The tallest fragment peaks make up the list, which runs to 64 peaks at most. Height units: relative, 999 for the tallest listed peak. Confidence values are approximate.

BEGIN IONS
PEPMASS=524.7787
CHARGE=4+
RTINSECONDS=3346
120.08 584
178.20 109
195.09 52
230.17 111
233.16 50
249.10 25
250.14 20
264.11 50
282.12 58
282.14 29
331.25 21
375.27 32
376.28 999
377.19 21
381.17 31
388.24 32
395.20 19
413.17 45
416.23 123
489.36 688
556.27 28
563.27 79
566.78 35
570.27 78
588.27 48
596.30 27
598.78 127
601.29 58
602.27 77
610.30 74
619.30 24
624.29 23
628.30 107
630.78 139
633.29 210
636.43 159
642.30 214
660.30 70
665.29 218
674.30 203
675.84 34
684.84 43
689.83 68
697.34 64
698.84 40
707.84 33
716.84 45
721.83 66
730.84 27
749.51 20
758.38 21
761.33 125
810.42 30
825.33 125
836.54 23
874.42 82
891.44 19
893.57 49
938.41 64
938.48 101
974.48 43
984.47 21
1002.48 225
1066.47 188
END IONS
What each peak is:
* 120.08 = immonium F
* 195.09 = internal-HG
* 230.17 = cleaved tag
* 264.11 = internal-HGS-H2O
* 282.12 = internal-HGS
* 376.28 = y1
* 388.24 = a2
* 395.20 = internal-HGSL
* 416.23 = b2
* 489.36 = y2
* 563.27 = b3
* 602.27 = b8++
* 630.78 = b9++
* 636.43 = y3
* 665.29 = b10-H2O++
* 674.30 = b10++
* 721.83 = b11-H2O++
* 730.84 = b11++
* 749.51 = y4
* 761.33 = b5-CH4SO
* 825.33 = b5
* 836.54 = y5
* 874.42 = b6-CH4SO
* 893.57 = y6
* 938.41 = b6
* 1002.48 = b7-CH4SO
* 1066.47 = b7
Shortlist:
1. (tmt)-GEM(ox)M(ox)DLQHGSLFLK(tmt) (prob. 99%)
Mods: a TMT 6/10/11-plex tag on the N-terminus, oxidation on M3, oxidation on M4 and a TMT 6/10/11-plex tag on K14
Error: +0.4 ppm
Bond coverage: 11 of 13
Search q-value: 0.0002
Measured neutral mass: 2095.086 Da
Stretches of unproven order: G1-E2, M4-D5

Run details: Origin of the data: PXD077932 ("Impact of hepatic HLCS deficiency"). Sample from Mus musculus. Sample conditions: run type: fraction series; material: liver; genotype: Hlcs floxed; time: 24 h fasted; tmt mix: eGFP-injected control and iCre-injected Hlcs liver knockout; fraction: 4. For digestion, trypsin was used. Instrument: Orbitrap Fusion Lumos (fragmentation by HCD).